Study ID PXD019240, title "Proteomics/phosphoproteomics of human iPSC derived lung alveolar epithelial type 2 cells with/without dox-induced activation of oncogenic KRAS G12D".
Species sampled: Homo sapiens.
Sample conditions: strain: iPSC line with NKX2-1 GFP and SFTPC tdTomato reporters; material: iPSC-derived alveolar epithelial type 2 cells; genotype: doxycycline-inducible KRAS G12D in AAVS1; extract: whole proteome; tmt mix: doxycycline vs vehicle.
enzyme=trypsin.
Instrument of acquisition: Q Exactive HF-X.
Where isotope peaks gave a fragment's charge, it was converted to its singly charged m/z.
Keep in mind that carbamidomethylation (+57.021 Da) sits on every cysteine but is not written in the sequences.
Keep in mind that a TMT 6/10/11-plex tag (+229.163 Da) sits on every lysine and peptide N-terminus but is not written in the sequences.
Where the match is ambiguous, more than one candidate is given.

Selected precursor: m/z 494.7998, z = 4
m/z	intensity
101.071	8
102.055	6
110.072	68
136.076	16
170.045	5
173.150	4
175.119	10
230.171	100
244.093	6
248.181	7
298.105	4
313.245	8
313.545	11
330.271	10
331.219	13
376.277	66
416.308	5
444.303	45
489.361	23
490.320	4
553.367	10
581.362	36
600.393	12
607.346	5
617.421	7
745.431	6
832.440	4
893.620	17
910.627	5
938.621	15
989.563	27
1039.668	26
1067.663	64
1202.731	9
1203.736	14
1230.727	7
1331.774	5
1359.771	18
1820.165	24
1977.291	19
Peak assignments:
376.277	y1+ +K
489.361	y2+ +L
617.421	y3+ +Q
331.219	b1+ +T
444.303	b2+ +L
581.362	b3+ +H
938.621	b4+ +K
313.545	b4+++
1067.663	b5+ +E
1230.727	b6+ +Y
1359.771	b7+ +E
600.393	y3-NH3+
416.308	a2+
553.367	a3+
910.627	a4+
1039.668	a5+
1202.731	a6+
1331.774	a7+
101.071	Imm-Q
102.055	Imm-E
110.072	Imm-H
136.076	Imm-Y
230.171	whole tag
Sequences that fit: {"TLHKEYEQLK": "firm, 99%"}
Modified residues: only the fixed ones
Chemical formula: C82[13C]12H153N18[15N]3O24
Calculated monoisotopic mass: 1975.1711 Da
Error: -0.5 ppm
Backbone bonds with an ion: 9 of 9
Organism: Homo sapiens
Measured neutral mass: 1975.170 Da